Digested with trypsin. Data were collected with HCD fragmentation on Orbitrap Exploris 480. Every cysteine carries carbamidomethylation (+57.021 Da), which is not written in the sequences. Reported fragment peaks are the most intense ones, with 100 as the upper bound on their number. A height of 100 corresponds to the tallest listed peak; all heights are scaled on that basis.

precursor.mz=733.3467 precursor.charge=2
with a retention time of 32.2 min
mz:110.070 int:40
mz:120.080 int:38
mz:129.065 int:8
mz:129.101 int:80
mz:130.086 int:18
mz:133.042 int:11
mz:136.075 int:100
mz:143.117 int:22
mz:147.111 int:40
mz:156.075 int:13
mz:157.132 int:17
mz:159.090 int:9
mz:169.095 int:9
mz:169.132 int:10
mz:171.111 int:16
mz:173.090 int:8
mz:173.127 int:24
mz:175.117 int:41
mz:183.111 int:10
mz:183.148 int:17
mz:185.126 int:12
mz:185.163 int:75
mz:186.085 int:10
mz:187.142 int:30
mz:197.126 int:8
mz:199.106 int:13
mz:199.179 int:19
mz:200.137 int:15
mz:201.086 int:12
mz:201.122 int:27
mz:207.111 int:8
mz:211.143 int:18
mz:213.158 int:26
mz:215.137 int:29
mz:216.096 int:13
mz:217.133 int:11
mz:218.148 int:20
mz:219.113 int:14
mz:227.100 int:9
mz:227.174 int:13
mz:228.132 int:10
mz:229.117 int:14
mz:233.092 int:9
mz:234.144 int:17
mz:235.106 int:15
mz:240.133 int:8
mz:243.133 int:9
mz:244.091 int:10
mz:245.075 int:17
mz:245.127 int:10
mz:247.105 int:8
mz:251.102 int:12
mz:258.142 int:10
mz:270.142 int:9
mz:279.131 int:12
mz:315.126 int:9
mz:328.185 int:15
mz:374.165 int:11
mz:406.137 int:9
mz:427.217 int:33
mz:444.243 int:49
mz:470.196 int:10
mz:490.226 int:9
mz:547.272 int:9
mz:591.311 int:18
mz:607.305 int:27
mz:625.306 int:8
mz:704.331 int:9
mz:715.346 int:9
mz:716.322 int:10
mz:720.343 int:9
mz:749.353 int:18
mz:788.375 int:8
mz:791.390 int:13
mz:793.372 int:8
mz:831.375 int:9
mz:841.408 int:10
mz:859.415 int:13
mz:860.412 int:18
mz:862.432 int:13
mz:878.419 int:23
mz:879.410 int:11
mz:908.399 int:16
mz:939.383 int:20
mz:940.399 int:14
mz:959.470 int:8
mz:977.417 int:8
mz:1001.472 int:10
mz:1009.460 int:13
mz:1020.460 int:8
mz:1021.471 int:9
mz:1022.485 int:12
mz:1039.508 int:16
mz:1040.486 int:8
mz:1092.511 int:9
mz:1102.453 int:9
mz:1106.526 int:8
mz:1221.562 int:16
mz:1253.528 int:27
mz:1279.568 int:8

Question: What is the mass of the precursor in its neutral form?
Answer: 1464.679 Da = 2 × (m/z − 1.00728).

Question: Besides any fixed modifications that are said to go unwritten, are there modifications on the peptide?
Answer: No.

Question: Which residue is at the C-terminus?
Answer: K, lysine.

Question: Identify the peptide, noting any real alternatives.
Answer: LVDEMSAEFPEAK [firm, 99%]

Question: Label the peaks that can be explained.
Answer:
y1 +K: 147.11
y2 +A: 218.15
y4 +PE: 444.24
y5 +F: 591.31
y7 +AE: 791.39
y8 +S: 878.42
y9 +M: 1009.46
y11 +DE: 1253.53
b2 +LV: 213.16
b3 +D: 328.19
y1-H2O: 129.10
y1-NH3: 130.09
y2-H2O: 200.14
y2-NH3: 201.12
y4-NH3: 427.22
y8-H2O: 860.41
a2: 185.16
imm. F: 120.08

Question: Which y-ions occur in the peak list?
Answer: y1, y2, y4, y5, y7, y8, y9 and y11.